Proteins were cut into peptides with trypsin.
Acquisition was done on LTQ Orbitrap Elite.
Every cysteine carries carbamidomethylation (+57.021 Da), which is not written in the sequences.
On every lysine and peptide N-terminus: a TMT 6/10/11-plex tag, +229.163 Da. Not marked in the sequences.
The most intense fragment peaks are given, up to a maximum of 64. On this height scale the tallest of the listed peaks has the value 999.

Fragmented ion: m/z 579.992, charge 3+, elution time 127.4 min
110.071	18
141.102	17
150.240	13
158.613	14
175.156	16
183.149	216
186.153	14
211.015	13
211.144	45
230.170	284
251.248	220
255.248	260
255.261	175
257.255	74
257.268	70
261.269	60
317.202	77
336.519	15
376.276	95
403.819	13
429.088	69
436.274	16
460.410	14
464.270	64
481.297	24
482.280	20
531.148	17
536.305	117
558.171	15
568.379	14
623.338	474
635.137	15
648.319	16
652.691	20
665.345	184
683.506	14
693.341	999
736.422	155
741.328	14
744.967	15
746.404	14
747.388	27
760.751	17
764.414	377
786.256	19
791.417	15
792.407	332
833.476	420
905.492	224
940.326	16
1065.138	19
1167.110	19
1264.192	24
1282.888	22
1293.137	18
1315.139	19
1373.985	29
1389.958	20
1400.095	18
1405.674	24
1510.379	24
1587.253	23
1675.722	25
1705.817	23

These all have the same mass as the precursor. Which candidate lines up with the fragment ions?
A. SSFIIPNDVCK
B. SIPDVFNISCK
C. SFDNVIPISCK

Best fit: C
The matched b and y ions number 3 for A, 5 for B and 10 for C.

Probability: 99%
Assigned peaks:
internal IP-CO: 183.15
internal IP: 211.14
tag ion: 230.17
b1: 317.20
y1: 376.28
a2: 436.27
b2: 464.27
y2: 536.31
y3: 623.34
a4: 665.35
b4: 693.34
y4: 736.42
a5: 764.41
b5: 792.41
y5: 833.48
b6: 905.49